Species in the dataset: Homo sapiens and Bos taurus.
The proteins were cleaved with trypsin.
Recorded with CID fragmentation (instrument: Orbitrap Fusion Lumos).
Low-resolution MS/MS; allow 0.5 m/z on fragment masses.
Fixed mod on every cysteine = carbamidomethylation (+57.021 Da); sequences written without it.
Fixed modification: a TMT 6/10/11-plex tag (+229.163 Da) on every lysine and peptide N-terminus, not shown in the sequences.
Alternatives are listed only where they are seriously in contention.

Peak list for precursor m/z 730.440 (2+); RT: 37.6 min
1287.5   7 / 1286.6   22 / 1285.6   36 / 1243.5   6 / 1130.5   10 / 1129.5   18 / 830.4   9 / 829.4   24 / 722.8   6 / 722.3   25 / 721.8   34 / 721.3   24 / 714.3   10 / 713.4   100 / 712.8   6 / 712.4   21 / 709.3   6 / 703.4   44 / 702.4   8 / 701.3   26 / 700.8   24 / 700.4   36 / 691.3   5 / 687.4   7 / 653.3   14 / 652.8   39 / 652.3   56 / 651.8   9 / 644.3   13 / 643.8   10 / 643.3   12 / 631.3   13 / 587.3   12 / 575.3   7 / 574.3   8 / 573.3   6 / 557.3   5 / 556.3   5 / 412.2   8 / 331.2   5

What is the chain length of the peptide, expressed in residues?
Residue count: 9.

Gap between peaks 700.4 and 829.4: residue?
The spacing comes out at 129.0. That corresponds to glutamate (E), residue mass 129.0.

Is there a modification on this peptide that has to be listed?
No, none to report.

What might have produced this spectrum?
KLEGGGERR (99%)

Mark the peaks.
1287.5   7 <?> / 1286.6   22 <b8+ iso1> / 1285.6   36 <b8+> / 1243.5   6 <?> / 1130.5   10 <b7+ iso1> / 1129.5   18 <b7+> / 830.4   9 <b3+ iso1> / 829.4   24 <b3+> / 722.8   6 <?> / 722.3   25 <prec-NH3++> / 721.8   34 <prec-H2O++> / 721.3   24 <?> / 714.3   10 <?> / 713.4   100 <?> / 712.8   6 <?> / 712.4   21 <?> / 709.3   6 <?> / 703.4   44 <?> / 702.4   8 <?> / 701.3   26 <?> / 700.8   24 <?> / 700.4   36 <b2+> / 691.3   5 <?> / 687.4   7 <?> / 653.3   14 <?> / 652.8   39 <?> / 652.3   56 <?> / 651.8   9 <?> / 644.3   13 <?> / 643.8   10 <?> / 643.3   12 <b8++> / 631.3   13 <y6+> / 587.3   12 <b1+> / 575.3   7 <?> / 574.3   8 <y5+> / 573.3   6 <?> / 557.3   5 <?> / 556.3   5 <y5-H2O+> / 412.2   8 <?> / 331.2   5 <y2+>

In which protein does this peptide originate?
Histone H1.10 (H1-10, Q92522, Homo sapiens), residues 120 to 128.

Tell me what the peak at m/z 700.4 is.
m/z 700.4 is due to b2+, that is, the first 2 residues (KL), charge 1+.